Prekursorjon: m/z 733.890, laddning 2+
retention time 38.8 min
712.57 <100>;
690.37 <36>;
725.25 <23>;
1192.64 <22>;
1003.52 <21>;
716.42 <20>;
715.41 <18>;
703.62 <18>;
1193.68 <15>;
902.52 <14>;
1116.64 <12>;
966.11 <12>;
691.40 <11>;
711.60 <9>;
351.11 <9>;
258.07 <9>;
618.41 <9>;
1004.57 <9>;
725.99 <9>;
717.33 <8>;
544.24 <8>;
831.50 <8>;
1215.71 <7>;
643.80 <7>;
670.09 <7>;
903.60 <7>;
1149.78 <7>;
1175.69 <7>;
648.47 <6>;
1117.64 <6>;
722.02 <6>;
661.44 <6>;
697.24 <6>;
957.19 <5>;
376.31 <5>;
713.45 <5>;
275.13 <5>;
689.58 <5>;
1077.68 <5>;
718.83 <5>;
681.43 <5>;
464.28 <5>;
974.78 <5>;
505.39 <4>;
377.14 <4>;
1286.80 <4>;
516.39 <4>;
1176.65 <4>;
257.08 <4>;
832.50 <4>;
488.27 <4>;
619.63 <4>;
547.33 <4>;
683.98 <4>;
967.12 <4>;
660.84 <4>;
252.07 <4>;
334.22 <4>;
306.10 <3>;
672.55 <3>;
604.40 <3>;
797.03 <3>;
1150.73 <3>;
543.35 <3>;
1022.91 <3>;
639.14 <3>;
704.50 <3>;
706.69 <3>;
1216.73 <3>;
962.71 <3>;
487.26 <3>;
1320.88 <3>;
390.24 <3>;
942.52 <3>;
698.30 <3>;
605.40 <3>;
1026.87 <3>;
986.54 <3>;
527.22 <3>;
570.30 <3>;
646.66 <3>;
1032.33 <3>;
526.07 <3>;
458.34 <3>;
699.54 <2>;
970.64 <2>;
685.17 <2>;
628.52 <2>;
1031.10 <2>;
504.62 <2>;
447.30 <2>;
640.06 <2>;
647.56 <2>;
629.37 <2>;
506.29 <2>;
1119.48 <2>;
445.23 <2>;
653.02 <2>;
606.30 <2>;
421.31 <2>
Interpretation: [Carbamyl]-HAVITAVARDDQK (strong, 90%)
Molecular formula: C61H103N21O21
Monoisotopic mass: 1465.7637 Da
Explained intensity: 36%
Cleavages seen: 10 of 12
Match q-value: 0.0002
Protein: Lipoyl synthase (lipA, O32129)
Location: 103-115
Observed mass: 1465.765 Da
Ion assignments: 725.25 = p-H2O 2+, 1192.64 = b11, 1003.52 = y9, 715.41 = y6-NH3, 1193.68 = b11 iso1, 902.52 = y8, 1116.64 = y10, 351.11 = b3, 618.41 = b6-H2O, 1004.57 = y9 iso1, 831.50 = y7, 1215.71 = y11, 903.60 = y8 iso1, 1175.69 = b11-NH3, 1117.64 = y10 iso1, 661.44 = y5, 275.13 = y2, 1077.68 = b10, 464.28 = b4, 505.39 = y4, 1286.80 = y12, 1176.65 = b11-NH3 iso1, 832.50 = y7 iso1, 488.27 = y4-NH3, 547.33 = b5-H2O, 252.07 = b2, 1216.73 = y11 iso1, 962.71 = b9, 487.26 = y4-H2O, 390.24 = y3, 986.54 = y9-NH3

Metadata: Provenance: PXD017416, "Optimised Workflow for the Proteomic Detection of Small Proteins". Sample species: Bacillus subtilis subsp. subtilis str. 168. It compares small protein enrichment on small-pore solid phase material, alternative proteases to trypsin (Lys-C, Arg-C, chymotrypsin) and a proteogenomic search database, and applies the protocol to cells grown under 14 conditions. Conditions of this sample: strain: 168 trp+; material: cells; extract: Lys-C digest; method: LTQ Orbitrap Elite, CID. The protease used was trypsin. For these spectra the fragmentation method was CID. Fragment m/z values are accurate only to about 0.5.